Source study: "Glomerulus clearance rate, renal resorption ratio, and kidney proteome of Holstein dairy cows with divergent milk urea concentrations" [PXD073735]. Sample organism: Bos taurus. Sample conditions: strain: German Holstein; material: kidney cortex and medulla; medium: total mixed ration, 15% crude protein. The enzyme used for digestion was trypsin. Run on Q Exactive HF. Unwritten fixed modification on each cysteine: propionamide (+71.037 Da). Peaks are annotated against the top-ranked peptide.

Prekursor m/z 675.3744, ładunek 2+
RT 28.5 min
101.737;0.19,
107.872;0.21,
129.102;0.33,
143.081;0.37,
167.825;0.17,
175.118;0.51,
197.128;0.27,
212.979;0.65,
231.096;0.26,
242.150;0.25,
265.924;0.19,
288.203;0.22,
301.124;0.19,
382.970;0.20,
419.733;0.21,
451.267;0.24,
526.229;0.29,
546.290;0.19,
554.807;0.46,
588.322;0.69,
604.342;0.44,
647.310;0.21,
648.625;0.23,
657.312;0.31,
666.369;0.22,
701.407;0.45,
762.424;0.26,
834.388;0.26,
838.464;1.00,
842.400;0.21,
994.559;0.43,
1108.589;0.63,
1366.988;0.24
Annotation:
* 175.118 = y1
* 288.203 = y2
* 451.267 = y3
* 588.322 = y4
* 701.407 = y5
* 838.464 = y6
* 419.733 = y6²⁺
* 994.559 = y8
* 1108.589 = y9
* 554.807 = y9²⁺
* 604.342 = y10²⁺
* 143.081 = b2
* 242.150 = b3
* 762.424 = b8
* 546.290 = y9-NH3²⁺
* 666.369 = p-H2O²⁺
What it could be:
1) AAVNGVHLHYLR, very strong
Modified residues: none; Monoisotopic mass: 1348.7364 Da; Mass error: -1.6 ppm; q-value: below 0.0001; Order not shown by the fragments: G5-V6